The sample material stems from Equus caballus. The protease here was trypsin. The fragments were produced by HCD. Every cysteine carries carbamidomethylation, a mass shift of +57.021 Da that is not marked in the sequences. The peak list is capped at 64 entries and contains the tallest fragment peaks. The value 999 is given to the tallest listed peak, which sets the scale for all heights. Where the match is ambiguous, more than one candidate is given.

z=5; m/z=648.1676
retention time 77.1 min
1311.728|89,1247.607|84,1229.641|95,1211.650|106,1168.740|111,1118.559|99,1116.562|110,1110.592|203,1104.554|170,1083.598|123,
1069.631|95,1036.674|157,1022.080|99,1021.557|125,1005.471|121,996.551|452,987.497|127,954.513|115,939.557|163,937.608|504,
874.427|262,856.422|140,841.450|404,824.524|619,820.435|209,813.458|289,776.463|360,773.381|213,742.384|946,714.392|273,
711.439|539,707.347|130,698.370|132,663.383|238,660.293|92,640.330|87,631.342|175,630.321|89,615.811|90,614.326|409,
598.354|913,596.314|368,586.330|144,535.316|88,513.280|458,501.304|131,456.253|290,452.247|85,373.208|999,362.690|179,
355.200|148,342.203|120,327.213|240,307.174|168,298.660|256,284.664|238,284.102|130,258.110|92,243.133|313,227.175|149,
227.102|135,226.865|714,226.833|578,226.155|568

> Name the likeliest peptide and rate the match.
{"RVAEGTQVIELPFKGDDITMVLILPKPEK": "secure"}

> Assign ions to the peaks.
226.155	int PK
227.102	int PE
227.175	int LI
243.133	int IE
258.110	int AEG
298.660	b6-H2O 2+
327.213	b3
342.203	int VIE
355.200	y3-H2O
362.690	b7-H2O 2+
373.208	y3
452.247	int PKPE
456.253	b4
501.304	y4
513.280	b5
586.330	a6
596.314	b6-H2O
598.354	y5
614.326	b6
711.439	y6
714.392	a7
742.384	b7
813.458	b15 2+
824.524	y7
841.450	b8
937.608	y8
1036.674	y9
1311.728	b24-NH3 2+
Apparently also in the isolation window: WNGYLFELVR (2+, m/z 648.84): y5 663.383, y6 776.463, y8 996.551, y9 1110.592